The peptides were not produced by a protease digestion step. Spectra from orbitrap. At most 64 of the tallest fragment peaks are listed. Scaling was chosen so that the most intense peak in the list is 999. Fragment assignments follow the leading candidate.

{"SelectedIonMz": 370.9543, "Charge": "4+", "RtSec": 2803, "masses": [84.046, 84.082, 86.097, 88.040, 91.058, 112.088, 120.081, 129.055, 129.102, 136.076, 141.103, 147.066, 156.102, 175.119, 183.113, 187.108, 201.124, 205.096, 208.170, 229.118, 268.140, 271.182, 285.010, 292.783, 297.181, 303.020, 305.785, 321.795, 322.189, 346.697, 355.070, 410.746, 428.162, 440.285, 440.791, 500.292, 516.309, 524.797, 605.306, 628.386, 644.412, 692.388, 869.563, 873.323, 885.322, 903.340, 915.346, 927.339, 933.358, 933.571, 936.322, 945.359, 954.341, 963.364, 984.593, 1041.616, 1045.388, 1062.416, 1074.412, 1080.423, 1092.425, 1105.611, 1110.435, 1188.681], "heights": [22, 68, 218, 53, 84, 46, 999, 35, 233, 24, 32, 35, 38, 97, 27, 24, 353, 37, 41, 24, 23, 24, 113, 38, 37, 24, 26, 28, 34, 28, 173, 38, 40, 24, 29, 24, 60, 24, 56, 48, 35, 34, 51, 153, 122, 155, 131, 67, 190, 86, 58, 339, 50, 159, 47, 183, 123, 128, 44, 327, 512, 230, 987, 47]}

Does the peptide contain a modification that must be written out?
Yes. To report: oxidation on M9.

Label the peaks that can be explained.
175.119	y1 +R
692.388	y5
346.697	y5++
410.746	y6++ +K
933.571	y7 +L
524.797	y8++ +D
1105.611	y9 +G
229.118	b2 +DI
500.292	y4-CH4SO
628.386	y5-CH4SO
869.563	y7-CH4SO
984.593	y8-CH4SO
1041.616	y9-CH4SO
1188.681	y10-CH4SO
88.040	a1
201.124	a2
84.082	Imm-K-NH3
86.097	Imm-L/I
112.088	Imm-R-NH3
120.081	Imm-F

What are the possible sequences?
DIFGDLKKM[+15.9949]NKR
Estimated probability: 99%